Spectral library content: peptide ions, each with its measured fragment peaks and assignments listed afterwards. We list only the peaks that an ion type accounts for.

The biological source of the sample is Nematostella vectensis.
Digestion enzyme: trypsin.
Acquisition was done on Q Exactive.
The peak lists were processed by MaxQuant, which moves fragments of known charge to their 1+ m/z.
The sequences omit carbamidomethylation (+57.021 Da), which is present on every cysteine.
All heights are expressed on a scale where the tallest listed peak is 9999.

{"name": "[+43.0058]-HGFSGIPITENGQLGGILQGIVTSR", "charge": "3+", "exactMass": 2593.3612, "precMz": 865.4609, "moz": [1213.720, 1100.642, 1043.613, 873.514, 852.434, 760.432, 739.347, 642.298, 632.374, 614.306, 612.302, 529.217, 511.207, 462.267, 441.236, 413.215, 385.166, 363.199, 300.130, 262.150, 242.150, 228.135, 211.144, 186.088, 181.072], "int": [1582, 9999, 1520, 5019, 1128, 3010, 312, 8193, 3942, 1622, 406, 1531, 590, 2519, 250, 409, 655, 1940, 1721, 565, 423, 312, 266, 492, 380], "label": ["y12", "y11", "y10", "y8", "b8", "y7", "b7", "b6", "y6", "a6", "int. PITENG", "b5", "b5-H2O", "y4", "int. PITE", "int. NGQL", "b3", "y3", "int. NGQ", "y2", "int. QL", "int. LGG", "int. IP", "int. GQ", "b1"]}
Posterior probability: 90%